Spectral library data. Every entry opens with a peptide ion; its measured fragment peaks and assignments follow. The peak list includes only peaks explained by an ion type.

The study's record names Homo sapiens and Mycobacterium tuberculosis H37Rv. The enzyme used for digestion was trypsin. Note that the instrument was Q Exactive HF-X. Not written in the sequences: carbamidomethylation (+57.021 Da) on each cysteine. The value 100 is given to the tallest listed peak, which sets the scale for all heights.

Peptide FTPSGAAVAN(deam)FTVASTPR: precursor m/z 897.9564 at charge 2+
120.08	15	F immonium
185.09	16	int(PS)
221.13	17	a2
242.11	11	int(PSG)
272.17	18	y2
313.15	36	int(PSGA)
384.19	29	int(PSGAA)
483.26	25	int(PSGAAV)
531.29	10	y5
731.41	17	y7
773.90	28	y16 2+
878.47	42	y8
993.50	49	y9
1064.54	100	y10
1163.61	37	y11
1234.64	25	y12
1362.69	18	y14
Probability: 99%